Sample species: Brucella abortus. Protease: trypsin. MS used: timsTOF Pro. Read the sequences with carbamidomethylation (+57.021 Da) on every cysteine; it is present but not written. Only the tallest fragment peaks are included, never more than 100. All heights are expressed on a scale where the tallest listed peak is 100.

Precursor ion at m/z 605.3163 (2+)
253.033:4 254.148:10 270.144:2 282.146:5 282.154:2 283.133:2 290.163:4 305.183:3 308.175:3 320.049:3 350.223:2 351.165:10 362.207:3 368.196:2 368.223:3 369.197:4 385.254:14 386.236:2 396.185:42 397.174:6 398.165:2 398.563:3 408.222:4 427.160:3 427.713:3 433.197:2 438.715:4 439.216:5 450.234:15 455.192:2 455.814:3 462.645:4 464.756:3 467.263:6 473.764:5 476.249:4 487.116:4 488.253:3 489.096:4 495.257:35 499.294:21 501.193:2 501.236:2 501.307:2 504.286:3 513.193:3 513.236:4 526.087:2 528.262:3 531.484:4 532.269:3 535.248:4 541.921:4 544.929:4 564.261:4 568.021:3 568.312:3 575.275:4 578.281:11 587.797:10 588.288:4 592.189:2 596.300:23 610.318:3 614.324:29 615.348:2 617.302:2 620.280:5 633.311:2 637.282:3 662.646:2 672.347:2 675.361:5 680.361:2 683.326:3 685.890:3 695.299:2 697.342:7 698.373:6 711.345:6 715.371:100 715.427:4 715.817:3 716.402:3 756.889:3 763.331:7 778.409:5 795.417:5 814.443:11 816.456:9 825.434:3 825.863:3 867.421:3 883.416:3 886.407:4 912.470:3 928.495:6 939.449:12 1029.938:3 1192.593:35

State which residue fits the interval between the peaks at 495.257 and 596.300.
Peak-to-peak difference 101.043; matches threonine (T), residue mass 101.048.

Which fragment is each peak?
y_3 +PLR 385.254, y_4 +N 499.294, y_5 +D 614.324, y_6 +T 715.371, y_7 +V 814.443, y_8 +N 928.495, b_3 +[Gln->pyro-Glu]-QGI 282.146, b_4 +N 396.185, b_5 +V 495.257, b_6 +T 596.300, b_7 +D 711.345, y_3-17 368.223, a_3 254.148, a_5 467.263, a_6 568.312

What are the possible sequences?
[Gln->pyro-Glu]-QGINVTDNPLR (99%)

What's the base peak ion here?
m/z 715.371 is y_6: the last 6 residues (TDNPLR), charge 1+.